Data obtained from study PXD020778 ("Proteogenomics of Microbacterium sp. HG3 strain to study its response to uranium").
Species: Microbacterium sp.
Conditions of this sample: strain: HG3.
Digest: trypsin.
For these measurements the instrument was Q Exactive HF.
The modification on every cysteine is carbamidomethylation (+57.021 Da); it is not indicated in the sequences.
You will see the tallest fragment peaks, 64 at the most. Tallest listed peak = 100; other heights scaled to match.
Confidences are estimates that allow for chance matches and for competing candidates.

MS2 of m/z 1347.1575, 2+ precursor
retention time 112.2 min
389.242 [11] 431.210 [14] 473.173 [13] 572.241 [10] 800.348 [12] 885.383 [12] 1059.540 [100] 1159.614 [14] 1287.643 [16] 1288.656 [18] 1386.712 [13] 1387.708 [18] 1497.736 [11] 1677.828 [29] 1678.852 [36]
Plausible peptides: {"STLEVEDEIYQVEVPMEDVVEIK": 0.90}
Error: -1.4 ppm
Backbone bonds with an ion: 6 of 22
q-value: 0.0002
Measured neutral mass: 2692.300 Da
Stretches of unproven order: S1-E4, V5-I9, Y10-Q11, E13-V14, P15-V20, E21-K23
Peak annotations:
- y9, 1059.54
- y14, 1677.83
- y11 isotope, 1288.66
- y12 isotope, 1387.71
- y11, 1287.64
- b4, 431.21
- y12, 1386.71
- b8-H2O, 885.38
- y13-NH3, 1497.74
- y3, 389.24